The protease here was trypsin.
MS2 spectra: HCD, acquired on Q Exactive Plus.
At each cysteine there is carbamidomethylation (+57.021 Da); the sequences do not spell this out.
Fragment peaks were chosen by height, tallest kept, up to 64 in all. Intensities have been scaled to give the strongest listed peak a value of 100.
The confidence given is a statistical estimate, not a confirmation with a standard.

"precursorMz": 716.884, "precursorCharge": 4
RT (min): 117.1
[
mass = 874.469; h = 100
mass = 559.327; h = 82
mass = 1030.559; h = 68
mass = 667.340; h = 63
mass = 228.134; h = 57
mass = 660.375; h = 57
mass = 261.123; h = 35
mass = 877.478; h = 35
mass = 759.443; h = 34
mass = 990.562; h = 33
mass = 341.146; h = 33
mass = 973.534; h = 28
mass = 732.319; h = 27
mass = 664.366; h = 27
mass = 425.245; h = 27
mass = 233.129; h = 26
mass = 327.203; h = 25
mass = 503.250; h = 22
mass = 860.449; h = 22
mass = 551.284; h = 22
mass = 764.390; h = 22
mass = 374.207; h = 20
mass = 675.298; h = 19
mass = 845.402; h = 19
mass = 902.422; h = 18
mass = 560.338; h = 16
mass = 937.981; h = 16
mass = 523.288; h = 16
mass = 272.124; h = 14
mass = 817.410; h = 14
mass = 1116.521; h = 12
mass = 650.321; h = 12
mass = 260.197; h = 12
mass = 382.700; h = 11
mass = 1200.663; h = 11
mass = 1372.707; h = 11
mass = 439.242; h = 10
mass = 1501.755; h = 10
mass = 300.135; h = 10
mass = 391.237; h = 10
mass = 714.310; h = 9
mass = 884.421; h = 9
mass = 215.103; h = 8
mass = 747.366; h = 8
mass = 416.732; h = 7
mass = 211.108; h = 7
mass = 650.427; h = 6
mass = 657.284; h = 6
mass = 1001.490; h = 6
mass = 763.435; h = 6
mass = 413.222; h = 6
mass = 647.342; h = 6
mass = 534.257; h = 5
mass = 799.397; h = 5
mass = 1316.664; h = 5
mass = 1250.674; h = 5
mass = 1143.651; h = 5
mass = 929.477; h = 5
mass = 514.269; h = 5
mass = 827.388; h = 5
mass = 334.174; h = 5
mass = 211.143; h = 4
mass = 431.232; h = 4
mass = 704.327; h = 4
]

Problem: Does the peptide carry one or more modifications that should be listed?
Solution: No, none to report.

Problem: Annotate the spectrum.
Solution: y2 260.197 | y3 391.237 | y5 559.327 | y6 660.375 | y7 759.443 | y8 874.469 | y9 973.534 | y10 1030.559 | y11 1143.651 | y12 1200.663 | y14 1372.707 | y15 1501.755 | y18^2+ 937.981 | b2 228.134 | b3 327.203 | b6 667.340 | b7 764.390 | b8 877.478 | b9 990.562 | b11 1250.674 | y3-NH3 374.207 | y18-NH3^2+ 929.477 | b2-NH3 211.108 | b7-NH3 747.366 | b8-NH3 860.449 | internal PI 211.143 | internal VD 215.103 | internal PY-CO 233.129 | internal PY 261.123 | internal GVD 272.124 | internal PAM 300.135 | internal PEN 341.146 | internal PAML 413.222 | internal PYIE 503.250 | internal PENPI 551.284 | internal PENPII 664.366 | internal PYIEGD 675.298

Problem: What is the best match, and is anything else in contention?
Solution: LNVPENPIIPYIEGDGIGVDVTPAMLK 0.99

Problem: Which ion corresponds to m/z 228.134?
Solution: m/z 228.134 is identified as b2, representing the first 2 residues (LN), charge 1+.

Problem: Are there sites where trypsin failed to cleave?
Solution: No missed cleavages.

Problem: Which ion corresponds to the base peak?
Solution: At m/z 874.469: y8, corresponding to the last 8 residues (DVTPAMLK), charge 1+.